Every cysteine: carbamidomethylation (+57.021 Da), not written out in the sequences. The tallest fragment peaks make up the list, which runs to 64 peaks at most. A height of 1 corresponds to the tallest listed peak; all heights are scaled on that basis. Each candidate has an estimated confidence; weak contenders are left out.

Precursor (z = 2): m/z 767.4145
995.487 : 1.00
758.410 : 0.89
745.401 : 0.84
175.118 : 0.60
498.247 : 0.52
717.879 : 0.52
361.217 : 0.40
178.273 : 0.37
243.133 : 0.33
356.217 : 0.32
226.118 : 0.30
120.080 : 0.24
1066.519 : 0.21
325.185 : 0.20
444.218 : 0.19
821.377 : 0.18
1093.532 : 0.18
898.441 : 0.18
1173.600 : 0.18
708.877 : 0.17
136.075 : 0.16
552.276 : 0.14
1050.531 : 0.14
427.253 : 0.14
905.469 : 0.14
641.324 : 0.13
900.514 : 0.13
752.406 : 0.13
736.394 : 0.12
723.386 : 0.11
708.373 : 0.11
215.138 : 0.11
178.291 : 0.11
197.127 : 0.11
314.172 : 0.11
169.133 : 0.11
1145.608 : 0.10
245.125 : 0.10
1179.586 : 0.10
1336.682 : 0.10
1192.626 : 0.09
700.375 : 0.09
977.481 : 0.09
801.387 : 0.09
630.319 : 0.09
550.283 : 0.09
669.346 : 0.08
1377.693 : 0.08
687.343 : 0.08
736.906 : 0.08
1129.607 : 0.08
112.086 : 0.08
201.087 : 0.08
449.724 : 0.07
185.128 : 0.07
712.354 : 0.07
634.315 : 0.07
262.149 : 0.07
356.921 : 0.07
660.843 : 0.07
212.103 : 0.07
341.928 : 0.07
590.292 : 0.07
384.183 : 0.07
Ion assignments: no assignments
Candidates, best first: none found
Precursor neutral mass: 1532.814 Da

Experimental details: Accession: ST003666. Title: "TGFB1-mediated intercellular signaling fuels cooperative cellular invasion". In terms of species, the sample is from Homo sapiens. Sample details: material: conditioned medium; strain: follower subpopulation. Protease for the digest: trypsin. The spectra come from Thermo Orbitrap Fusion Lumos Tribrid, and fragmentation was by HCD.